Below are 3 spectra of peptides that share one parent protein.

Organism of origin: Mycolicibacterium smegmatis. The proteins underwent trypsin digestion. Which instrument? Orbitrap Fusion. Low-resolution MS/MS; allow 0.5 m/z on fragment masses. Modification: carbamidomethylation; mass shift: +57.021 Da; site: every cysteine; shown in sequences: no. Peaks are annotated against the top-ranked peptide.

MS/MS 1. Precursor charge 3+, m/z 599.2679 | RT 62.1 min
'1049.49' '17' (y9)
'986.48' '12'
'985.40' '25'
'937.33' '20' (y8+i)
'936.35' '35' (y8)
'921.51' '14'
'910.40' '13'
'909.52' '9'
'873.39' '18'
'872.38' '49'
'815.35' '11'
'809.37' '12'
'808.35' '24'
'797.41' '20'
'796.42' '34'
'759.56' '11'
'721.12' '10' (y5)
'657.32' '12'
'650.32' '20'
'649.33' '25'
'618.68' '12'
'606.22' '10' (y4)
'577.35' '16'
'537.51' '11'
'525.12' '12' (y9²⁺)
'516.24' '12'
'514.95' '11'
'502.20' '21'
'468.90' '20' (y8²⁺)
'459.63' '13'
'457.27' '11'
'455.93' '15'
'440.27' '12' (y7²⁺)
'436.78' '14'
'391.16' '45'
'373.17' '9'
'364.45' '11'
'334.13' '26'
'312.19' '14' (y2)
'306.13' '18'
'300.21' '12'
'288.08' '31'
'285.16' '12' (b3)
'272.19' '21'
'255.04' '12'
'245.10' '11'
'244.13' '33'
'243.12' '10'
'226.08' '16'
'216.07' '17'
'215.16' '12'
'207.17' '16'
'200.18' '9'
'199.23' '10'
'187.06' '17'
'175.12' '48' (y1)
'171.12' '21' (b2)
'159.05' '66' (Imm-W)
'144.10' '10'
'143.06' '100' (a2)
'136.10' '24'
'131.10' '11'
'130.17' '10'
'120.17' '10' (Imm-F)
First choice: GINEFWIGSADM(+15.99)M(+15.99)HR, probability 0.99

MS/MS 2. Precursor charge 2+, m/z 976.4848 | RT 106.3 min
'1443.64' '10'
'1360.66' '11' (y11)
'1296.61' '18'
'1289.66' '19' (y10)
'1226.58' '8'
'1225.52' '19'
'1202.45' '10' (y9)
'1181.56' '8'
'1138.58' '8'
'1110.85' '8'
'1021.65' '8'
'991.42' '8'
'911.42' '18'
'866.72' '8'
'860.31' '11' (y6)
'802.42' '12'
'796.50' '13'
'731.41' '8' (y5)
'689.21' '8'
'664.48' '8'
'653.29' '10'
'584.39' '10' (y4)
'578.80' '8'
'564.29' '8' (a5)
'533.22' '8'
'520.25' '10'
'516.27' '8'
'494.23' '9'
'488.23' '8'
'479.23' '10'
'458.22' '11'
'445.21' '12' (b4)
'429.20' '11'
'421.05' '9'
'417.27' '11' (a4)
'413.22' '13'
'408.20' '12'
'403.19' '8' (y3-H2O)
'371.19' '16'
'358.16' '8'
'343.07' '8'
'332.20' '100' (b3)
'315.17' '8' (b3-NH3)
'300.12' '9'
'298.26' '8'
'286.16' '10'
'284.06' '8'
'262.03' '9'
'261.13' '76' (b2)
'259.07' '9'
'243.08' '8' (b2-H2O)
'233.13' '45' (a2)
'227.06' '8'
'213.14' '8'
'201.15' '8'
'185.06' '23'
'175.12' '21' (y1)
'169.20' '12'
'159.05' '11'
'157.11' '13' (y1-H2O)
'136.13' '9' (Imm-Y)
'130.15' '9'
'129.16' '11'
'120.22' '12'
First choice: FLAIFASNLDEFYM(+15.99)VR, probability 0.99

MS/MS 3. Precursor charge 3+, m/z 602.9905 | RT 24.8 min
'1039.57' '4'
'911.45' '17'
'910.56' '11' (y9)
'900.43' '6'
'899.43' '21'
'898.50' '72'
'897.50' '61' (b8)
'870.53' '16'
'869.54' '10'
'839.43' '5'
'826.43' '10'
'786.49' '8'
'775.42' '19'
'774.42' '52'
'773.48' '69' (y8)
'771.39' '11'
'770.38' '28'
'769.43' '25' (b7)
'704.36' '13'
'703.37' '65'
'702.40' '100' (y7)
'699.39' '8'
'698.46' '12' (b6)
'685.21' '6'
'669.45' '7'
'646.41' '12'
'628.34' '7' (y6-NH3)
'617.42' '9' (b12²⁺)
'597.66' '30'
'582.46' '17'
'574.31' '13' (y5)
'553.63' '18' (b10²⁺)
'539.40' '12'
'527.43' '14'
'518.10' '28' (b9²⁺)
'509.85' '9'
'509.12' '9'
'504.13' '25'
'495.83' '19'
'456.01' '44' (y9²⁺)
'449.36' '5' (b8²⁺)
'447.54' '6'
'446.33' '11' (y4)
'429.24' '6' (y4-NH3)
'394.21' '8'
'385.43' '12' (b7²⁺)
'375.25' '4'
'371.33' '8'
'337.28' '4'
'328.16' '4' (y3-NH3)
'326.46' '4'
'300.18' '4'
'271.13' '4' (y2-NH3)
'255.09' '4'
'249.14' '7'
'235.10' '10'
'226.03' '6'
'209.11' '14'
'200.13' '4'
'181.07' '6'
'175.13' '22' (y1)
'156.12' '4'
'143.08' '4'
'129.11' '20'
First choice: IDREIAAQHAGAQTGIR, probability 0.99

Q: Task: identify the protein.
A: Polyphosphate kinase (ppk, A0QUZ3).

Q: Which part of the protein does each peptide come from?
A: FLAIFASNLDEFYMVR (90-105), IDREIAAQHAGAQTGIR (572-588), GINEFWIGSADMMHR (654-668).

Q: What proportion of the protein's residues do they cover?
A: 48/736 residues (7%).